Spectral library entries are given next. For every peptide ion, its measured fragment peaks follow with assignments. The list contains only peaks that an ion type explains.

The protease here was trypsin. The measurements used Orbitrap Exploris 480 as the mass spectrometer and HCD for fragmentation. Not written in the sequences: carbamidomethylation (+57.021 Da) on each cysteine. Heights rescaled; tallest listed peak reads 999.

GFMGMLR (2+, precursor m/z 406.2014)
120.081 706 F immonium
158.092 32 y1-NH3
161.075 17 int MG-CO
175.119 173 y1
177.102 999 a2
189.069 51 int MG
205.097 178 b2
271.176 90 y2-NH3
288.203 40 y2
302.154 19 int GML
304.157 18 y5^2
320.111 50 int MGM
397.196 20 precursor-H2O^2
402.218 11 y3-NH3
419.244 68 y3
459.234 38 y4-NH3
476.265 764 y4
590.278 43 y5-NH3
607.305 870 y5
ID confidence: 0.95

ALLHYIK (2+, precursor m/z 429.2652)
129.102 999 y1-H2O
130.086 368 y1-NH3
136.076 240 Y immonium
147.113 469 y1
157.133 551 a2
185.132 211 b2
393.749 106 y6^2
414.212 294 int LHY
423.260 204 y3
560.320 186 y4
598.333 81 b5
673.401 238 y5
ID confidence: 0.99

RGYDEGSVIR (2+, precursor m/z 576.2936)
136.076 36 Y immonium
157.108 120 y1-H2O
158.093 64 y1-NH3
175.119 582 y1
271.176 122 y2-NH3
423.691 34 b8-H2O^2
475.193 93 b4-NH3
492.221 430 b4
531.324 134 y5
567.290 171 precursor-H2O^2
567.781 999 precursor-NH3^2
621.264 75 b5
660.369 427 y6
678.281 44 b6
747.310 72 b7-H2O
748.293 40 b7-NH3
765.312 197 b7
775.388 34 y7
836.390 147 a8
847.362 51 b8-NH3
864.383 304 b8
938.456 69 y8
949.479 176 a9
977.470 216 b9
995.477 246 y9
ID confidence: 0.99

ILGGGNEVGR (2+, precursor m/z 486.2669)
143.118 24 int LG-CO
171.113 19 int LG
175.119 69 y1
199.180 440 a2
227.175 125 b2
232.141 29 y2
331.208 43 y3
631.317 34 y6
688.337 91 y7
728.335 42 y8-NH3
745.359 999 y8
858.443 209 y9
ID confidence: 0.99

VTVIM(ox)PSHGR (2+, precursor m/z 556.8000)
173.129 275 a2
175.119 174 y1
183.113 414 b2-H2O
201.123 289 b2
282.181 401 b3-H2O
350.662 123 y6^2
407.207 113 y7^2
524.795 93 precursor-CH4SO^2
547.795 216 precursor-H2O^2
553.284 999 y5
636.319 331 y6-CH4SO
700.320 385 y6
749.405 270 y7-CH4SO
813.402 273 y7
848.473 178 y8-CH4SO
912.474 145 y8
ID confidence: 0.98

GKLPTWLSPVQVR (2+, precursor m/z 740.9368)
175.119 524 y1
186.124 474 b2
281.197 313 b3-H2O
299.208 265 b3
598.370 222 y5
685.399 509 y6
798.485 347 y7
984.563 257 y8
1085.614 189 y9
1182.661 999 y10
ID confidence: 0.99